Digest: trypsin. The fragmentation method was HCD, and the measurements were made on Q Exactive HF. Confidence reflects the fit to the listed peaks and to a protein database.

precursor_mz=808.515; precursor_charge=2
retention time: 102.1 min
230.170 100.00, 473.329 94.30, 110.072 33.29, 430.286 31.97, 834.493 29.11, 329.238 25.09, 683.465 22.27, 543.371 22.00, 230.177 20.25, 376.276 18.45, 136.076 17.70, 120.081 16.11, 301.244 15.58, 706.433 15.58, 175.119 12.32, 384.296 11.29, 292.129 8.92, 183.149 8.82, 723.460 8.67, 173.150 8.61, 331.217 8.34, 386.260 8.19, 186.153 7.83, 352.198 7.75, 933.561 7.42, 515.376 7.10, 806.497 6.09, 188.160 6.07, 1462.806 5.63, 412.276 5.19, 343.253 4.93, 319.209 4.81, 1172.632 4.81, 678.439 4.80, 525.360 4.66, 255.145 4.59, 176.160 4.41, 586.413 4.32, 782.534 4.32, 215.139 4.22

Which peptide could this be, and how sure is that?
[TMT6plex]-VTIYQVPLPK[TMT6plex], 0.99

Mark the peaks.
mz,ion
136.076,imm(Y)
215.139,TI internal
230.170,whole tag
292.129,YQ internal
301.244,a1
329.238,b1
376.276,y1
412.276,b2-H2O
430.286,b2
473.329,y2
515.376,a3
525.360,b3-H2O
543.371,b3
586.413,y3
678.439,a4
683.465,y4
706.433,b4
782.534,y5
806.497,a5
834.493,b5
933.561,b6

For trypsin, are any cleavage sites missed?
There are none.

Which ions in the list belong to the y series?
y1, y2, y3, y4 and y5.

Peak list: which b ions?
b1, b2, b3, b4, b5 and b6.